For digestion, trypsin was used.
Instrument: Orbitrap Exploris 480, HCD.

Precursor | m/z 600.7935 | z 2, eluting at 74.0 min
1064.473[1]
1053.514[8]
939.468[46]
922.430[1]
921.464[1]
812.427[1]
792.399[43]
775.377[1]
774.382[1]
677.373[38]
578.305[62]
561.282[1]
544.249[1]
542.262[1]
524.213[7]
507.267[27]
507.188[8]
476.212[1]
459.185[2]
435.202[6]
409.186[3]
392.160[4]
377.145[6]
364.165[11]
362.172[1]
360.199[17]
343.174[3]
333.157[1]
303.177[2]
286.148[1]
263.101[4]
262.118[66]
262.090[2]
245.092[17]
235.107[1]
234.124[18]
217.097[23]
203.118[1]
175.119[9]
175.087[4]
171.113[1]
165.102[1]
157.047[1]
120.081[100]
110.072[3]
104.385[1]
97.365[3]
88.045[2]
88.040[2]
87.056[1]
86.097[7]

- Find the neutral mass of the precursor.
  Neutral mass: 1199.572 Da; formula: (m/z − 1.00728) × 2.

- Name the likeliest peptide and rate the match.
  {"FNFDVAFGGAR": "99%"}

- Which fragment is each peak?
  87.06 (immonium N), 88.04 (immonium D), 120.08 (immonium F), 171.11 (int VA), 175.12 (y1), 234.12 (a2), 235.11 (int FD-CO), 245.09 (b2-NH3), 262.12 (b2), 263.10 (int FD), 286.15 (y3-NH3), 303.18 (y3), 333.16 (int AFGG), 343.17 (y4-NH3), 360.20 (y4), 362.17 (int FDV), 377.15 (int NFD), 392.16 (b3-NH3), 409.19 (b3), 476.21 (int NFDV), 507.19 (b4-NH3), 507.27 (y5), 524.21 (b4), 561.28 (y6-NH3), 578.31 (y6), 677.37 (y7), 774.38 (y8-H2O), 775.38 (y8-NH3), 792.40 (y8), 921.46 (y9-H2O), 939.47 (y9), 1053.51 (y10)

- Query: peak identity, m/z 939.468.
  m/z 939.468 corresponds to y9, i.e. the last 9 residues (FDVAFGGAR), charge 1+.

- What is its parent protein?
  Sulfate adenylyltransferase subunit 2 (cysD, A1BAB5), residues 135 to 145.